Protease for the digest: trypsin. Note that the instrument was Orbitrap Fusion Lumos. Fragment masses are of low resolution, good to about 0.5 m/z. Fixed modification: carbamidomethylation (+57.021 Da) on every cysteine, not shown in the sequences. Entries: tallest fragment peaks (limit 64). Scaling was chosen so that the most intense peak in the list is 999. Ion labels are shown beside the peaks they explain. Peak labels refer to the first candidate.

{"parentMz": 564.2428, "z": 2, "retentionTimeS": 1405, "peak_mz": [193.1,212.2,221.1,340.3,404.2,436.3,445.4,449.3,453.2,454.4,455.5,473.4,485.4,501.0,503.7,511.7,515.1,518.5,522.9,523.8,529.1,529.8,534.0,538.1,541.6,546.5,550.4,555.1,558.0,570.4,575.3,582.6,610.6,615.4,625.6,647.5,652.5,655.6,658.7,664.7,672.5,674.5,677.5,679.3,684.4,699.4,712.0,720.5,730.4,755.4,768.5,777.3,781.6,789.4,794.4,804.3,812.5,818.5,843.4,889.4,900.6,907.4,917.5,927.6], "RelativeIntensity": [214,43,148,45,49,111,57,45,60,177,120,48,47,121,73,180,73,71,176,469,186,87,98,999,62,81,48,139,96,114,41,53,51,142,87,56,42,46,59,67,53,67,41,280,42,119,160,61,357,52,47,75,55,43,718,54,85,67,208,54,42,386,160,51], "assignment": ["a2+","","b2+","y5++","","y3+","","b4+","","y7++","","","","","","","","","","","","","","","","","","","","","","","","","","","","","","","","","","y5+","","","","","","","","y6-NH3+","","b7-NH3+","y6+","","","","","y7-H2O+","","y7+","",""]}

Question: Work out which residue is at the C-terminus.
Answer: R, arginine.

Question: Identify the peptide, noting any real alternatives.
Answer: GYLDNENM[Oxidation]R
ID confidence: 95%

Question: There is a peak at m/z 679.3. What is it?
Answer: m/z 679.3 is labelled y5+, which refers to the last 5 residues (NENMR), charge 1+.

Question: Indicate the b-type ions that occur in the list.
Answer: b2 and b4.

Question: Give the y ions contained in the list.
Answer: y3, y5, y6 and y7.

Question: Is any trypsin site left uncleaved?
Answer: There are none.